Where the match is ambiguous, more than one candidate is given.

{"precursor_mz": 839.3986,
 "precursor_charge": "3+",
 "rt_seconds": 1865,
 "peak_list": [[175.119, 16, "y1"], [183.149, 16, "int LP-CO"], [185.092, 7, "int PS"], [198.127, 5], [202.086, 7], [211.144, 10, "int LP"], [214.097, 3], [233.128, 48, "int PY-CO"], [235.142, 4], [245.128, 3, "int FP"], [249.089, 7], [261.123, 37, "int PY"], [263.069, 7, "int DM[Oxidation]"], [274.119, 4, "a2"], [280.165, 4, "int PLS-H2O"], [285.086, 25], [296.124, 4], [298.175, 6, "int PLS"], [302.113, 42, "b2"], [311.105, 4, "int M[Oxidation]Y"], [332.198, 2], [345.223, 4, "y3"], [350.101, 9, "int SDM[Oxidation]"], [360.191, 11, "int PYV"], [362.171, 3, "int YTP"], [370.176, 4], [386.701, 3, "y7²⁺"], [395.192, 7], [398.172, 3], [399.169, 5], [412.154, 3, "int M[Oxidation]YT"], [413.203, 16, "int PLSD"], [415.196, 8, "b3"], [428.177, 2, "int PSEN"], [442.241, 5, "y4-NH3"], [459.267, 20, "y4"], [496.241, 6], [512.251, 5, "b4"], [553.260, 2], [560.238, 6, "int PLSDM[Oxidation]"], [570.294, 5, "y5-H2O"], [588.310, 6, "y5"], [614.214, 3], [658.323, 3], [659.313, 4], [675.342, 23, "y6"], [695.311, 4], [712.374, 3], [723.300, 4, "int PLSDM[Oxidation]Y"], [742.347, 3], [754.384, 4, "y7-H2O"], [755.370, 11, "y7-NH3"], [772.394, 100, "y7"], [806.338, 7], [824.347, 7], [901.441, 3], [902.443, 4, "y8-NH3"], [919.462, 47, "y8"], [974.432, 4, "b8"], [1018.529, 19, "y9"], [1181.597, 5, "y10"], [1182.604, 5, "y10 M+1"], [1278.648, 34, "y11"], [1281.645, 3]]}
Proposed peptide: WDLPLSDM[Oxidation]YTPYVFPSENGLR (99%)
Modifications: oxidation on M8
Precursor mass error: +0.4 ppm
Bonds covered: 14 of 20
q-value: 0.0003
Order not shown by the fragments: W1-D2, L5-M8, Y9-T10, G19-L20

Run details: The enzyme used for digestion was trypsin. Fragmentation: HCD.